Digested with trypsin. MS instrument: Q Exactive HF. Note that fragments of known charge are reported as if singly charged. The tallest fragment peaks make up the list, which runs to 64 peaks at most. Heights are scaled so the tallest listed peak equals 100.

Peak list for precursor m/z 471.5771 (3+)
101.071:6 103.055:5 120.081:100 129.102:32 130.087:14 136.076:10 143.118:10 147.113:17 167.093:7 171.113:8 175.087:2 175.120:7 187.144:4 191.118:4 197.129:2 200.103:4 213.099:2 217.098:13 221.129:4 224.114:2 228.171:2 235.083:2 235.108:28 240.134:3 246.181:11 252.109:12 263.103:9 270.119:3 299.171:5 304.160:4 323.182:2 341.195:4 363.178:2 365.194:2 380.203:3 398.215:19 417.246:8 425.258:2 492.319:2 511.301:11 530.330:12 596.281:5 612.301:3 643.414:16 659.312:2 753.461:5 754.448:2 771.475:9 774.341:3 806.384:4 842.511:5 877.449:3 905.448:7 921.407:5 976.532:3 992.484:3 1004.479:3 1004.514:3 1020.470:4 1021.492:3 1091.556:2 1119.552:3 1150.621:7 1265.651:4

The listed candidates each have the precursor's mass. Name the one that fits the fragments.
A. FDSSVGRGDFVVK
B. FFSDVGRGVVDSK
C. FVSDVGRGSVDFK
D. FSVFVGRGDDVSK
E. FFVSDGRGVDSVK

A; FDSSVGRGDFVVK.

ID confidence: near certain, 99%
Explained peaks: immonium F (120.081) | y1-H2O (129.102) | y1-NH3 (130.087) | y1 (147.113) | y2-H2O (228.171) | a2 (235.108) | y2 (246.181) | b2 (263.103) | y4 (492.319) | b8 (806.384) | b9 (921.407) | y11 (1150.621) | y12 (1265.651)